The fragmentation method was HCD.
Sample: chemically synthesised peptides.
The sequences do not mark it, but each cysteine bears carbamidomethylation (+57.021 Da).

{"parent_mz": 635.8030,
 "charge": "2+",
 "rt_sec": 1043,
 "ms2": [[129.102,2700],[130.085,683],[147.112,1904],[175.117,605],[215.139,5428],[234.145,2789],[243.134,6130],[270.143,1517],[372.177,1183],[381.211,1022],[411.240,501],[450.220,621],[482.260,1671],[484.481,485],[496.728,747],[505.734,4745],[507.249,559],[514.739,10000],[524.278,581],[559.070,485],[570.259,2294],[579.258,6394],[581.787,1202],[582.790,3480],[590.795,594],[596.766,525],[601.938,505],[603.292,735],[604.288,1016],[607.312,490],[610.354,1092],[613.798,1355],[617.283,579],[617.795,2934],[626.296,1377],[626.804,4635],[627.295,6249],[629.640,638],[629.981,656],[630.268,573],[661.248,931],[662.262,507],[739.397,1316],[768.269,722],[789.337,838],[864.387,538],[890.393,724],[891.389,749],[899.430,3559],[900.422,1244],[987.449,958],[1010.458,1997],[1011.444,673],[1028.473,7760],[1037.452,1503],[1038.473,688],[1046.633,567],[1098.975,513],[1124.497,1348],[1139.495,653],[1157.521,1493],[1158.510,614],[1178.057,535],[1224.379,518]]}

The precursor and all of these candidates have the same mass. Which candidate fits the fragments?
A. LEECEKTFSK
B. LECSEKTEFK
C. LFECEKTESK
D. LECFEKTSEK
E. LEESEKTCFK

A
b and y ion matches: 19 for A, 8 for B, 8 for C, 7 for D and 10 for E.

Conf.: 0.99
Interpreted peaks: 129.102: y1-H2O, 130.085: y1-NH3, 147.112: y1, 215.139: a2, 234.145: y2, 243.134: b2, 372.177: b3, 381.211: y3, 450.220: y7++, 482.260: y4, 505.734: y8-H2O++, 514.739: y8++, 570.259: y9-H2O++, 579.258: y9++, 610.354: y5, 626.804: precursor-H2O++, 627.295: precursor-NH3++, 661.248: b5, 739.397: y6, 789.337: b6, 890.393: b7, 891.389: b7 iso1, 899.430: y7, 1010.458: y8-H2O, 1011.444: y8-NH3, 1028.473: y8, 1037.452: b8, 1124.497: b9, 1139.495: y9-H2O, 1157.521: y9